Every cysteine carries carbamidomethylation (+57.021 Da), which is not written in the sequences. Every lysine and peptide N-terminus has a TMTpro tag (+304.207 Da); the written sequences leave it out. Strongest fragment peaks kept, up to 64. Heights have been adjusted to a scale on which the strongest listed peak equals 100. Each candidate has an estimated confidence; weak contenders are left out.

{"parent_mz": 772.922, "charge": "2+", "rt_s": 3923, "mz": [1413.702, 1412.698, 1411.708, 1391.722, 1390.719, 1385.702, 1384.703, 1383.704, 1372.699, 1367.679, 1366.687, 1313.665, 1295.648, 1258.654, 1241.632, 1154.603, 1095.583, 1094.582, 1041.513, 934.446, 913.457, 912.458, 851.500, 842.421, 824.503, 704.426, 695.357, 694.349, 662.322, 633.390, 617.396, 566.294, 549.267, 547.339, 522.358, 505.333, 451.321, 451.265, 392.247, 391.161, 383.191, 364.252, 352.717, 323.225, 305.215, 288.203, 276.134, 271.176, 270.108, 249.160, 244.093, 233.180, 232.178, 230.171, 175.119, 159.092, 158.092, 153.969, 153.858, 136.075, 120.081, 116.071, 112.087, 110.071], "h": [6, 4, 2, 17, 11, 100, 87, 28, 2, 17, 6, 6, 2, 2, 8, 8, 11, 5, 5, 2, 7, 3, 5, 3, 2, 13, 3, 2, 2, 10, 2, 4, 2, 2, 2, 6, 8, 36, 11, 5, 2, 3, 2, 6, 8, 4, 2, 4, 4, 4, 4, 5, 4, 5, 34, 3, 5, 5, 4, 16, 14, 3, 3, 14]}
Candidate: SLQAFQDYIR
P(correct): 0.99
PTMs: only the fixed ones | Intensity explained: 31% | Backbone bonds with an ion: 9 of 9 | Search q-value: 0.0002 | Protein match: Antiviral innate immune response receptor RIG-I (RIGI, O95786) | Taxon: Homo sapiens | Neutral mass: 1543.829 Da | Order not fixed by the main ion series: none
Peak annotations: {"y3": 451.265, "y1": 175.119, "Imm-Y": 136.075, "Imm-F": 120.081, "b4": 704.426, "b1": 392.247, "b3": 633.390, "tag ion": 305.215, "b2": 505.333, "b7": 1094.582, "y1-NH3": 158.092, "b5": 851.500, "internal-FQD": 391.161, "y2-NH3": 271.176, "y2": 288.203, "y4": 566.294, "a1": 364.252, "Imm-R-NH3": 112.087, "y7": 912.458, "y4-NH3": 549.267, "y5": 694.349}

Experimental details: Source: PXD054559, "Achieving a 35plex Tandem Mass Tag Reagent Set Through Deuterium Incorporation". The sample originates from Homo sapiens. Sample details: material: cells. Enzyme used for proteolysis: trypsin. The spectra were recorded with HCD fragmentation.